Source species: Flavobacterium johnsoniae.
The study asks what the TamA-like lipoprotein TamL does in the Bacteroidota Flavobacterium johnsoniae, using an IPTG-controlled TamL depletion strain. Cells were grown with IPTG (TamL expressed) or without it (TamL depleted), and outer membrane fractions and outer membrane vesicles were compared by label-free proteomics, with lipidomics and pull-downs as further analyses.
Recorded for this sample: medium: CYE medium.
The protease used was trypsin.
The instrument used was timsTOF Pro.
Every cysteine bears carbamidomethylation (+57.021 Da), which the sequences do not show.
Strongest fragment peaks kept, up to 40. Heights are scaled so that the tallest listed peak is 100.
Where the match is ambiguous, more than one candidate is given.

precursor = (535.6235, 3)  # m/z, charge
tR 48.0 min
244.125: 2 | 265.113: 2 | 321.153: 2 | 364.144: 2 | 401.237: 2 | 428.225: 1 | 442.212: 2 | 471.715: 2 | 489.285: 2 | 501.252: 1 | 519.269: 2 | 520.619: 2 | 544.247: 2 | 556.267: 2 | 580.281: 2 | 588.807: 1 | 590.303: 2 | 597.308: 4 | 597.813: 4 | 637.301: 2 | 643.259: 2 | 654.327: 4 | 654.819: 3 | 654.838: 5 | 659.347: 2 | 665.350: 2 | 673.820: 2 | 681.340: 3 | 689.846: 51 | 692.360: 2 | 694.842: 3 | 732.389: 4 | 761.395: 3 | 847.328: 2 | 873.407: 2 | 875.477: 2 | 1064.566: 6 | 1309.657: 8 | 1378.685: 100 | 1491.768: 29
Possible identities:
1. LLNAKGEFLSGAEGAK, probability 0.60
2. anything else, probability 0.40
Precursor neutral mass: 1603.849 Da
Peak annotations: 732.389 [y8] | 597.308 [y12²⁺] | 1378.685 [y14] | 689.846 [y14²⁺] | 1491.768 [y15] | 597.813 [y12²⁺ M+1]